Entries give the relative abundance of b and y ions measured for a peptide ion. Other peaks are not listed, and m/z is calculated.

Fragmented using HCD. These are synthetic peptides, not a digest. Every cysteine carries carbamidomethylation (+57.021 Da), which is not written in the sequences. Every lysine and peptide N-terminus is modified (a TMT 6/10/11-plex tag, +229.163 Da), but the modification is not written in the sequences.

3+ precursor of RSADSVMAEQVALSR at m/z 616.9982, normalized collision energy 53
175.119 27 y1
193.639 10 b1 2+
237.155 9 b2 2+
262.151 9 y2
272.674 5 b3 2+
273.174 1 y5 2+
330.187 100 b4 2+
373.703 22 b5 2+
375.235 5 y3
386.271 5 b1
423.238 7 b6 2+
446.272 10 y4
473.303 1 b2
488.758 5 b7 2+
524.276 2 b8 2+
544.340 3 b3
545.341 6 y5
659.367 20 b4
673.399 3 y6
746.399 6 b5
802.442 1 y7
845.468 3 b6
873.479 1 y8
976.508 1 b7

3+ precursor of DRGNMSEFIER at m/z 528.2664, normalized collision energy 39
175.119 100 y1
251.153 13 b2 2+
279.664 3 b3 2+
282.661 2 y4 2+
304.162 15 y2
336.685 10 b4 2+
345.197 10 b1
347.182 3 y5 2+
390.698 1 y6 2+
402.205 5 b5 2+
417.246 18 y3
445.721 11 b6 2+
510.243 95 b7 2+
558.320 3 b3
564.314 36 y4
583.777 69 b8 2+
619.801 12 y10 2+
640.319 15 b9 2+
672.363 2 b4
693.357 17 y5
704.840 17 b10 2+
780.389 24 y6
890.435 1 b6
911.429 4 y7
1019.478 8 b7
1025.472 1 y8
1082.494 4 y9
1166.546 5 b8

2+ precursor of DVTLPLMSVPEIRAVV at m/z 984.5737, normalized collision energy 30
345.197 37 b1
444.266 23 b2
545.313 36 b3
557.377 34 y5
658.397 100 b4
755.450 4 b5
783.472 27 y7
840.981 17 b13 2+
868.534 12 b6
876.500 7 b14 2+
882.541 7 y8
926.034 29 b15 2+
969.573 13 y9
999.575 10 b7
1086.607 5 b8
1100.613 8 y10
1185.675 17 b9
1213.697 4 y11
1310.750 93 y12
1411.770 7 b11
1423.834 11 y13
1524.882 13 y14
1623.950 10 y15

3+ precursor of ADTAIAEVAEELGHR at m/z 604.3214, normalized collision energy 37
175.119 19 y1
301.207 2 b1
312.178 6 y2
369.199 24 y3
370.688 2 y6 2+
406.206 7 y7 2+
416.234 8 b2
455.741 5 y8 2+
482.283 22 y4
517.282 15 b3
520.262 1 y9 2+
555.781 1 y10 2+
588.319 100 b4
611.326 22 y5
612.323 6 y11 2+
701.403 55 b5
740.369 31 y6
772.440 29 b6
811.406 56 y7
901.483 36 b7
910.474 17 y8
1000.551 3 b8
1039.517 9 y9
1071.588 1 b9
1110.554 8 y10

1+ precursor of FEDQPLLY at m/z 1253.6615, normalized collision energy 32
295.165 1 y2
377.239 9 b1
505.302 3 y4
506.281 13 b2
621.308 100 b3
749.367 62 b4
846.419 21 b5
959.504 37 b6
1072.588 23 b7

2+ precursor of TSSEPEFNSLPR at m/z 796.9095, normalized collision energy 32
175.119 13 y1
272.172 33 y2
331.218 34 b1
385.256 9 y3
418.250 18 b2
472.288 10 y4
480.251 1 y8 2+
505.282 19 b3
586.331 6 y5
634.325 100 b4
731.377 4 b5
733.399 40 y6
860.420 51 b6
862.442 3 y7
959.495 96 y8
1007.488 15 b7
1088.537 10 y9
1121.531 12 b8
1175.569 17 y10
1208.563 20 b9
1262.601 37 y11
1321.647 16 b10
1418.700 9 b11

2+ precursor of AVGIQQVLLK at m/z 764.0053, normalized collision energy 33
301.207 72 b1
376.276 100 y1
400.276 79 b2
457.297 47 b3
489.360 60 y2
570.381 63 b4
602.444 71 y3
698.440 46 b5
701.512 38 y4
826.498 45 b6
829.571 30 y5
925.567 51 b7
957.629 36 y6
1038.651 36 b8
1070.714 12 y7
1127.735 49 y8
1151.735 31 b9
1226.803 30 y9

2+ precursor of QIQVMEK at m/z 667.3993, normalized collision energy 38
358.229 100 b1
376.276 95 y1
471.313 36 b2
505.318 29 y2
599.371 62 b3
636.359 42 y3
698.440 34 b4
735.427 33 y4
829.480 17 b5
863.486 39 y5
958.523 15 b6
976.570 38 y6